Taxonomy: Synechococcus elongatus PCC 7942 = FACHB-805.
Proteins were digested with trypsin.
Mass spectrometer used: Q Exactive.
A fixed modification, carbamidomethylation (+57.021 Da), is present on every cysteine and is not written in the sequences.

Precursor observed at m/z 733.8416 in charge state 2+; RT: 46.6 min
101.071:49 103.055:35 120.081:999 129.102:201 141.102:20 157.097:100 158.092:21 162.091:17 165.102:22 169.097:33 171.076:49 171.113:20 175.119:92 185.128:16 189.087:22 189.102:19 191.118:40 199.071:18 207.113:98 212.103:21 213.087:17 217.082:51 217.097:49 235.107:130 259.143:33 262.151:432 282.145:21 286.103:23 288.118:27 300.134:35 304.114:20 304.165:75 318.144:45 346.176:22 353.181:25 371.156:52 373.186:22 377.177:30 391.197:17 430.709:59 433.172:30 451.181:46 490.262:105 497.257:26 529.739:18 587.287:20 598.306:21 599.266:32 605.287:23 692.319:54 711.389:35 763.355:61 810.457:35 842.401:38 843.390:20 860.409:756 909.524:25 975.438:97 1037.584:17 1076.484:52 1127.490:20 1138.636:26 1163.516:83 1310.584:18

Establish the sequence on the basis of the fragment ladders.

Neutral mass 1465.669 Da (precursor m/z 733.8416, 2+).

Take water plus a proton (19.018) as the start and read the y series from the C-terminus:
y1 175.119: +156.101 = R
y2 262.151: +87.032 = S
y3 377.177: +115.026 = D
y4 490.262: +113.085 = L/I
y5 605.287: +115.025 = D
y6 692.319: +87.032 = S
y7 763.355: +71.036 = A
y8 860.409: +97.054 = P
y9 975.438: +115.029 = D
y10 1076.484: +101.046 = T
y11 1163.516: +87.032 = S
y12 1310.584: +147.068 = F
From the last y ion to the intact peptide (MH+): 156.09 = a gap that may be R, or G + V (this step gives no order)

In the b series, reading runs from the N-terminus and begins at a proton (1.007):
b 157.097: +156.090 = a gap that may be R, or G + V (this step gives no order)
b 304.165: +147.068 = F
b 391.197: +87.032 = S

These steps get as far as [156.090]FSTDPASDLDSR, leaving the gaps open. Each L may be isoleucine.

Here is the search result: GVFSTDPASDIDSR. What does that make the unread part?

The gap of 156.090 is GV, calculated 156.090.
The peptide's calculated mass is 1465.669 Da.

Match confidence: 99%
Fragment assignments: 175.119 = y1+, 262.151 = y2+, 377.177 = y3+, 490.262 = y4+, 605.287 = y5+, 692.319 = y6+, 763.355 = y7+, 860.409 = y8+, 430.709 = y8++, 975.438 = y9+, 1076.484 = y10+, 1163.516 = y11+, 1310.584 = y12+, 157.097 = b2+, 304.165 = b3+, 391.197 = b4+, 158.092 = y1-NH3+, 842.401 = y8-H2O+, 843.390 = y8-NH3+, 529.739 = y10-H2O++, 373.186 = b4-H2O+, 129.102 = a2+, 141.102 = PA-CO internal, 169.097 = PA internal, 171.076 = ST-H2O internal, 189.087 = ST internal, 199.071 = TD-H2O internal, 207.113 = FS-CO internal, 213.087 = DP internal, 217.082 = TD internal, 217.097 = FS-H2O internal, 235.107 = FS internal, 286.103 = STD-H2O internal, 304.114 = STD internal, 371.156 = DPAS internal, 451.181 = FSTD internal, 599.266 = PASDID internal, 120.081 = Imm-F
Probably mixed in: AFQQDPTFQTQVVLTGQHR/3 at m/z 734.38, with 497.257 = y4+, 598.306 = y5+, 711.389 = y6+, 810.457 = y7+, 909.524 = y8+, 1037.584 = y9+, 1138.636 = y10+